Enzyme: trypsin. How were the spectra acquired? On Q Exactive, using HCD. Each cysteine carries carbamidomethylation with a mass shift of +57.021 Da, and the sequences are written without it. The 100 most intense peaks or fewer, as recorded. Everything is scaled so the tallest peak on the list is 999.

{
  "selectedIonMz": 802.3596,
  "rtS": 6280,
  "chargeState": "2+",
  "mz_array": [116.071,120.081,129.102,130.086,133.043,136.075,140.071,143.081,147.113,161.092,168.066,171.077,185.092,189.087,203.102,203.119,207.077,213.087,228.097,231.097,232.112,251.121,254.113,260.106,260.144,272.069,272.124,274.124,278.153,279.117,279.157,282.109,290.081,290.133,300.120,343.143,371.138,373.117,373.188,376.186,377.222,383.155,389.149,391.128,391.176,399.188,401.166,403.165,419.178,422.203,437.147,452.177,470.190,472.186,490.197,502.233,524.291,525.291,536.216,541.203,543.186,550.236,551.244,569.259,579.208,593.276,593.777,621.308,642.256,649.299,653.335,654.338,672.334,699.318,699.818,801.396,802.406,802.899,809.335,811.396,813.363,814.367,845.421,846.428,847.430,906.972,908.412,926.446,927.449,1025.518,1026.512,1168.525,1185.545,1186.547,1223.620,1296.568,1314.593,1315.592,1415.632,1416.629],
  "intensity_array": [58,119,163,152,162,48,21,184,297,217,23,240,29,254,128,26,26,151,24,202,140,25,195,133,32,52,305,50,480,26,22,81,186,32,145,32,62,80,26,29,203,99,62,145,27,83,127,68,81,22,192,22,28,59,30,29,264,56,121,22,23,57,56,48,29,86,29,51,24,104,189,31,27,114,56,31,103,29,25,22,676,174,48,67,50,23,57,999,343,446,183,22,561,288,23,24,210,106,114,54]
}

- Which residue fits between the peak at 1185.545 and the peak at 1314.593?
  A gap of 129.048 fits glutamate (E), residue mass 129.043.

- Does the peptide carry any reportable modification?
  No, none.

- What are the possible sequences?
  TSTECVLCEFVMK
ID confidence: 0.99

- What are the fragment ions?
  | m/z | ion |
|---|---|
| 120.081 | immonium F |
| 129.102 | y1-H2O |
| 130.086 | y1-NH3 |
| 133.043 | immonium C(cam) |
| 147.113 | y1 |
| 161.092 | a2 |
| 171.077 | b2-H2O |
| 189.087 | b2 |
| 203.102 | internal TE-CO |
| 213.087 | internal TE-H2O |
| 231.097 | internal TE |
| 232.112 | internal CV-CO |
| 260.106 | internal CV |
| 260.144 | y2-H2O |
| 272.069 | internal EC-H2O |
| 272.124 | b3-H2O |
| 274.124 | internal LC |
| 278.153 | y2 |
| 279.157 | y2 iso1 |
| 290.081 | internal EC |
| 290.133 | b3 |
| 371.138 | internal ECV-H2O |
| 373.117 | internal TEC-H2O |
| 373.188 | internal CVL |
| 376.186 | internal EFV |
| 377.222 | y3 |
| 389.149 | internal ECV |
| 391.128 | internal TEC |
| 401.166 | b4-H2O |
| 403.165 | internal LCE |
| 419.178 | b4 |
| 437.147 | internal CEF |
| 490.197 | internal TECV |
| 502.233 | internal ECVL |
| 524.291 | y4 |
| 525.291 | y4 iso1 |
| 536.216 | internal CEFV |
| 550.236 | internal LCEF |
| 579.208 | b5 |
| 593.276 | y9^2 |
| 593.777 | y9^2 iso1 |
| 653.335 | y5 |
| 654.338 | y5 iso1 |
| 699.318 | y11-H2O^2 |
| 699.818 | y11-H2O^2 iso1 |
| 813.363 | y6 |
| 814.367 | y6 iso1 |
| 926.446 | y7 |
| 927.449 | y7 iso1 |
| 1025.518 | y8 |
| 1026.512 | y8 iso1 |
| 1168.525 | y9-NH3 |
| 1185.545 | y9 |
| 1186.547 | y9 iso1 |
| 1296.568 | y10-H2O |
| 1314.593 | y10 |
| 1315.592 | y10 iso1 |
| 1415.632 | y11 |
| 1416.629 | y11 iso1 |

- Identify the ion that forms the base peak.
  The peak at m/z 926.446 is y7: the last 7 residues (LCEFVMK), charge 1+.

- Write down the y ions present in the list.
  y1, y2, y3, y4, y5, y6, y7, y8, y9, y10 and y11.